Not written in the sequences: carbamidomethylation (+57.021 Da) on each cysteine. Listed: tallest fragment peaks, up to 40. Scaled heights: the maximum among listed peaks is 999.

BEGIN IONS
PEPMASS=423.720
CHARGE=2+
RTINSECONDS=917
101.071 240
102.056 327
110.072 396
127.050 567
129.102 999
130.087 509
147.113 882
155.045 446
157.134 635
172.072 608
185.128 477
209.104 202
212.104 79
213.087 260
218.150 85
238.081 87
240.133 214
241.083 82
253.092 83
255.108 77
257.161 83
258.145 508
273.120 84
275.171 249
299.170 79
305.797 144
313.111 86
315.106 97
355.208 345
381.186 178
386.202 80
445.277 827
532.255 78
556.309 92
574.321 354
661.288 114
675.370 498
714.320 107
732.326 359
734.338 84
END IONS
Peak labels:
y1 +K	147.113
y2 +Q	275.171
y4 +GL	445.277
y5 +E	574.321
y6 +T	675.370
b2 +GN	172.072
b3 +T	273.120
y1-H2O	129.102
y1-NH3	130.087
y2-H2O	257.161
y2-NH3	258.145
y5-H2O	556.309
y7-H2O²⁺	386.202
b2-NH3	155.045
b3-H2O	255.108
int(GLQ)	299.170
imm. Q	101.071
imm. E	102.056
Putative peptide: GNTEGLQK
How sure: 99%
PTMs: none | Intensity explained: 59% | Protein: Apolipoprotein A-IV (APOA4, P06727) | Neutral mass: 845.425 Da | Residues whose order the peaks leave open: G1-N2, G5-L6

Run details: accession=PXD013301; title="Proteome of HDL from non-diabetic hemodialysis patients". Origin (species): Homo sapiens. The digest was prepared with trypsin. Source instrument: Q Exactive.